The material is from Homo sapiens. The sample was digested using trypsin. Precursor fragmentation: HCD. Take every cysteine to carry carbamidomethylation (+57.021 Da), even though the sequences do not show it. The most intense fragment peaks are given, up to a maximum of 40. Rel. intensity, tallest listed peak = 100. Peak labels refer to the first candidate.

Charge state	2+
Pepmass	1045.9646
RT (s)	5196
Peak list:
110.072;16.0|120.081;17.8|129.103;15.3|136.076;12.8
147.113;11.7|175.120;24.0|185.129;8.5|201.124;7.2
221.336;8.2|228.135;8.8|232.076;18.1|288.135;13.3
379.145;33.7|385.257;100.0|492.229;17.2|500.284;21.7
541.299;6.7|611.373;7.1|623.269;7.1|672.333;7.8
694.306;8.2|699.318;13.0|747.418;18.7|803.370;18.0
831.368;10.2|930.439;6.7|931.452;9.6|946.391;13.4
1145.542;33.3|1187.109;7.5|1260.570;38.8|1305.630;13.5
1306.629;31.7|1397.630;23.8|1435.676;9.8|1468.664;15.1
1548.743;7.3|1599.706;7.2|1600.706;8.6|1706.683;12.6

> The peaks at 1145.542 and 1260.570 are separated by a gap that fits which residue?
They sit 115.028 apart, and that matches asparagine (N) with deamidation (residue mass 115.027).

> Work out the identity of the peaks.
175.120 y1; 385.257 y3; 500.284 y4; 672.333 y6; 803.370 y7; 1145.542 y10; 1260.570 y11; 1397.630 y12; 699.318 y12^2; 1468.664 y13; 1599.706 y14; 930.439 y16^2; 232.076 b2; 379.145 b3; 492.229 b4; 623.269 b5; 694.306 b6; 831.368 b7; 946.391 b8; 1706.683 b15; 110.072 Imm-H; 120.081 Imm-F; 1600.706 y14 isotope

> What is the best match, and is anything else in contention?
- ACFLMAHN[+0.9840]GWVMGDDPLR, 99%

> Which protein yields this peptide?
Glycogen debranching enzyme (AGL, P35573), residues 452 to 469.